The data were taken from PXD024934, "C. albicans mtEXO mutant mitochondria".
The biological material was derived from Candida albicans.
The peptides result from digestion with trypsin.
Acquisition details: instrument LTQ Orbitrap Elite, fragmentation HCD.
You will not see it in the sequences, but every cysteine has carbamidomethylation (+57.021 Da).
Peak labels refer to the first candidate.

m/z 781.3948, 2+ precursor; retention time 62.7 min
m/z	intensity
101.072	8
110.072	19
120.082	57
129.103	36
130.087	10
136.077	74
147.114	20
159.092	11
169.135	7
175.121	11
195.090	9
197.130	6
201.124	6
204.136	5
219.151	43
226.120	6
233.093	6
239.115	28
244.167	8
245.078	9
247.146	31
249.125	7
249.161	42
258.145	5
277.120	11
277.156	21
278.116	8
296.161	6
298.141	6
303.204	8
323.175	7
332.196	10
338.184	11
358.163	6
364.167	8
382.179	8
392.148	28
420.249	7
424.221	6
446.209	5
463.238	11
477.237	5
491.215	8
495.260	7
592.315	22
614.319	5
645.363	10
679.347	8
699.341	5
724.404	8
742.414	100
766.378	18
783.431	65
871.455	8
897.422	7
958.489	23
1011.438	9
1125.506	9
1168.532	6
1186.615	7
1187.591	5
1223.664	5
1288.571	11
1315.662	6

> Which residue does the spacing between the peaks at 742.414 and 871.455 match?
The difference is 129.041, which corresponds to glutamate (E), residue mass 129.043.

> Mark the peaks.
[(147.114, "y1 +K"), (420.249, "y4 +TAT"), (645.363, "y6 +PQ"), (742.414, "y7 +P"), (871.455, "y8 +E"), (958.489, "y9 +S"), (1186.615, "y11 +DL"), (1315.662, "y12 +E"), (247.146, "b2 +VF"), (491.215, "b4 +ED"), (129.103, "y1-H2O"), (130.087, "y1-NH3"), (724.404, "y7-H2O"), (1125.506, "b10-NH3"), (219.151, "a2"), (323.175, "internal PPQ"), (358.163, "internal EDL"), (392.148, "internal FED"), (424.221, "internal PPQT"), (495.260, "internal PPQTA"), (101.072, "imm. Q"), (120.082, "imm. F")]

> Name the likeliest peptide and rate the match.
1. VFEDLSEPPQTATK (confidence 0.99)

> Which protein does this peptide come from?
D-aminoacyl-tRNA deacylase (DTD2, A0A1D8PJK2), residues 54 to 67 (other genes whose proteins hold it: 1).

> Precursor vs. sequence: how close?
Error in ppm: +5.1 (calculated m/z 781.3909).

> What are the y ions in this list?
y1, y4, y6, y7, y8, y9, y11 and y12.